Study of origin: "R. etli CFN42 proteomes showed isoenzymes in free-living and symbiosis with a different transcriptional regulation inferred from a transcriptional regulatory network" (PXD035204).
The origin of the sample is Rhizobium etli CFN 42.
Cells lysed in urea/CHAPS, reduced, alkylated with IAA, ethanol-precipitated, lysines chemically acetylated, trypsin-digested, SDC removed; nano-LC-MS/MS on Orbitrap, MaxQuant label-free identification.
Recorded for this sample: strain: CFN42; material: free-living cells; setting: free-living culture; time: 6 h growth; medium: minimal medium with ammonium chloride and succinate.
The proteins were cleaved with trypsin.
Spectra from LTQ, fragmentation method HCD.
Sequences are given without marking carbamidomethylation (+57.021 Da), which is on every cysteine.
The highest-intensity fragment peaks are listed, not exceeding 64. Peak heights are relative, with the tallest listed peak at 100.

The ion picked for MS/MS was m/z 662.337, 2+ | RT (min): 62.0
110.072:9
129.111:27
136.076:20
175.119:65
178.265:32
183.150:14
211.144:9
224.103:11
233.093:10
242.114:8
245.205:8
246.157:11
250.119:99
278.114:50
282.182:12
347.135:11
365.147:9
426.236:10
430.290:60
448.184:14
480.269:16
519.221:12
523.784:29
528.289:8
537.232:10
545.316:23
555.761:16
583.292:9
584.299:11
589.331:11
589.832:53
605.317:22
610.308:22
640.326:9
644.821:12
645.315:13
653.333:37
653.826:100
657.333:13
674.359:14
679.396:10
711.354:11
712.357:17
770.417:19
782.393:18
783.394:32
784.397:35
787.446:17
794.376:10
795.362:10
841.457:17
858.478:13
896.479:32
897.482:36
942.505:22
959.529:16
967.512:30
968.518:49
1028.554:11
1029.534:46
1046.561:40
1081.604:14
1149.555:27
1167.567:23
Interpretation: NYSTALEDVRR - almost certain
Chemical formula: C55H90N18O20; Monoisotopic mass: 1322.6579 Da; Matched intensity: 57%; Bonds covered: 9 of 10; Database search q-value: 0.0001; From protein: Malate dehydrogenase (Oxaloacetate-decarboxylating) protein (tme, Q2KD75); Protein positions: 567-577; Protein's organism: Rhizobium etli; Measured neutral mass: 1322.659 Da; Residues the ladder does not order: V9-R10
Interpreted peaks: precursor-NH3++ (653.826) | a2+ (250.119) | y1+ (175.119) | y3+ (430.290) | b2+ (278.114) | y9-NH3+ (1029.534) | y9+ (1046.561) | precursor-H2O++ (653.333) | y9++ (523.784) | b10+ (1149.555) | y4+ (545.316) | y8-NH3+ (942.505) | y10++ (605.317) | Imm-Y (136.076) | y6-NH3+ (770.417) | y7-NH3+ (841.457) | y6+ (787.446) | y8++ (480.269) | y8+ (959.529) | y5+ (674.359) | b4-H2O+ (448.184) | y5-NH3+ (657.333) | y7+ (858.478) | b5-H2O+ (519.221) | y9-H2O+ (1028.554) | b3-H2O+ (347.135) | b5+ (537.232) | b3+ (365.147) | y4-NH3+ (528.289)
Apparently also in the isolation window: GSPLALAQAHEAR, 2+, precursor 660.86. Ions: b3+ (242.114) | y2+ (246.157) | b5+ (426.236) | y5+ (583.292) | y6+ (711.354) | y7+ (782.393)